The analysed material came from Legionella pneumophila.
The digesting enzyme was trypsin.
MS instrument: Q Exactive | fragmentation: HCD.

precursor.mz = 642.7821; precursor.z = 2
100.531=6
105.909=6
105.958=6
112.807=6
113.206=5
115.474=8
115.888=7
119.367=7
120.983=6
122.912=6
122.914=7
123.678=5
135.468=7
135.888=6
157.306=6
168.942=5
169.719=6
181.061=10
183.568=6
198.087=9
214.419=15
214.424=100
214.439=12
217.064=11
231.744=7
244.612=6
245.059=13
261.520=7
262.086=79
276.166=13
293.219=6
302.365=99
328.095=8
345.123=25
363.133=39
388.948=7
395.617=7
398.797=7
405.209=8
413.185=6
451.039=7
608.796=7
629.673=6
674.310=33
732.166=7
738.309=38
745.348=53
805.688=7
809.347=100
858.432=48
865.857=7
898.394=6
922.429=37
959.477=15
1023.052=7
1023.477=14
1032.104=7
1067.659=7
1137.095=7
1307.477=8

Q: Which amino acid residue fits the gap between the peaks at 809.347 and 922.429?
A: The residue matching the gap of 113.082 is leucine or isoleucine (L/I), residue mass 113.084.

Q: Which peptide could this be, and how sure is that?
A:
  M(+15.99)NTIAAM(+15.99)DETR	confident

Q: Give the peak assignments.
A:
276.166: y2
405.209: y3
738.309: y6
809.347: y7
922.429: y8
1023.477: y9
262.086: b2
363.133: b3
674.310: y6-64
745.348: y7-64
858.432: y8-64
959.477: y9-64
198.087: b2-64
245.059: b2-17
345.123: b3-18

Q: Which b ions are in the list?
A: b2 and b3.